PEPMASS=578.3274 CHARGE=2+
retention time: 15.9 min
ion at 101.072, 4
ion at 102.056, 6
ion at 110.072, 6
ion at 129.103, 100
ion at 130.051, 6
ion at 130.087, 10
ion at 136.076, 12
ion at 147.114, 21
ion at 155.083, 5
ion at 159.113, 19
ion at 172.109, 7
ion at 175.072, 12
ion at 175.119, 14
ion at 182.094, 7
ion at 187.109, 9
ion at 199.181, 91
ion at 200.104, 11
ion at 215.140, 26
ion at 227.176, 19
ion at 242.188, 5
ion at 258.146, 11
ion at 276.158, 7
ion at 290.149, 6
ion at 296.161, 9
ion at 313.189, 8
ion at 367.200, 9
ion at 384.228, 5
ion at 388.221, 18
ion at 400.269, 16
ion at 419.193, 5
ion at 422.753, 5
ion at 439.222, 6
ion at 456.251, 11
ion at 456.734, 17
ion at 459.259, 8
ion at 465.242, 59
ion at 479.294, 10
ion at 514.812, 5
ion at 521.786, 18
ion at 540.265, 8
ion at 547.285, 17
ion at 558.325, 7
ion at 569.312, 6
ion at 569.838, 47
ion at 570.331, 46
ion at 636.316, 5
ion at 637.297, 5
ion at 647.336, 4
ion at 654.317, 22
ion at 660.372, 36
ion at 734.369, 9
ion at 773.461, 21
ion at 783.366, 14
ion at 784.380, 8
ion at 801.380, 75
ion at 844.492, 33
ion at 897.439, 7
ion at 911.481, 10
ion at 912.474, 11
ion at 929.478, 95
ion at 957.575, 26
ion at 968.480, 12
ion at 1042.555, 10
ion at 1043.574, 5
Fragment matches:
  147.11 y1+
  276.16 y2+
  439.22 y3+
  540.27 y4+
  654.32 y5+
  801.38 y6+
  929.48 y7+
  465.24 y7++
  1042.56 y8+
  521.79 y8++
  227.18 b2+
  129.10 y1-H2O+
  130.09 y1-NH3+
  258.15 y2-H2O+
  783.37 y6-H2O+
  456.73 y7-NH3++
  199.18 a2+
  242.19 IK internal
  102.06 Imm-E
  136.08 Imm-Y
Top candidate: LIKFNTYEK (0.99)
Modified residues: none; Molecular formula: C55H86N12O15; Explained intensity: 52%; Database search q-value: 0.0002; Source protein: Endonuclease, Uma2 (Restriction endonuclease fold) (DEACI_0121, A0A8S0Y1I0); Observed mass: 1154.640 Da; Order taken from the database: none
Probably co-isolated: SVAYSIEETR (2+), giving y1+ 175.12, b2+ 187.11, y5+ 647.34, y6+ 734.37, y7+ 897.44, y8+ 968.48

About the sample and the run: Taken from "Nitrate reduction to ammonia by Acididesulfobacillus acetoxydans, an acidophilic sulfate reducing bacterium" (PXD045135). Organism(s): Acididesulfobacillus acetoxydans. Conditions of this sample: strain: DSM 29876; material: cells; medium: anoxic basal medium with glycerol and yeast extract; time: mid-exponential phase; treatment: nitrate as electron acceptor (20 mM nitrate). The digestion used trypsin. Setup: Orbitrap Exploris 480, HCD.